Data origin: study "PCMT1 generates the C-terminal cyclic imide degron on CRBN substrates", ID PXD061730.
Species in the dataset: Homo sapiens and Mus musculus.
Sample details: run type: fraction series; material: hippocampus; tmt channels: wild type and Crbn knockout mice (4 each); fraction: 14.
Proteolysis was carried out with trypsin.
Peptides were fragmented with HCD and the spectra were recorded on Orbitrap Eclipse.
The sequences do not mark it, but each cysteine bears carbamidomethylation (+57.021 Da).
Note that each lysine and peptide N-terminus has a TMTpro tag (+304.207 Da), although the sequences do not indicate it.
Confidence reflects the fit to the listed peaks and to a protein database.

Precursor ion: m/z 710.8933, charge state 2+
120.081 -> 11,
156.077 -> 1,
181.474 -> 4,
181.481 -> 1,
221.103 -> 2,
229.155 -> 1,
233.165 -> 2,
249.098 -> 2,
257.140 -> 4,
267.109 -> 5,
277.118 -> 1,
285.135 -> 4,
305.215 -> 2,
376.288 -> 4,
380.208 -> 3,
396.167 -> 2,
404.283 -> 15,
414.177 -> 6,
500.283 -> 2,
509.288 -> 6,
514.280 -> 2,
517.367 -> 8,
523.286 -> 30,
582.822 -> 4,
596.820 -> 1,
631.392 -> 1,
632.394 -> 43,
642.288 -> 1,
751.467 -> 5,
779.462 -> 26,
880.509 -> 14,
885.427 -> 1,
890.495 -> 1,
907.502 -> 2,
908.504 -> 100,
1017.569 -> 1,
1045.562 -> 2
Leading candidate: VLDFEHFLP
P(correct): 99%
Modifications: only the fixed ones | Precursor error: -0.2 ppm | Share of listed intensity explained: 90% | Termini: one end was not made by the enzyme | Order not shown by the fragments: L8-P9
Interpreted peaks: 908.504 = b5 | 632.394 = b3 | 523.286 = b6 2+ | 779.462 = b4 | 404.283 = b1 | 880.509 = a5 | 120.081 = imm(F) | 517.367 = b2 | 414.177 = internal FEH | 751.467 = a4 | 267.109 = internal EH | 257.140 = internal HF-CO | 285.135 = internal HF | 376.288 = a1 | 305.215 = intact tag | 514.280 = b6-H2O 2+ | 249.098 = internal EH-H2O | 396.167 = internal FEH-H2O | 1045.562 = b6 | 229.155 = y2 | 277.118 = internal FE | 596.820 = b7 2+ | 890.495 = b5-H2O | 1017.569 = a6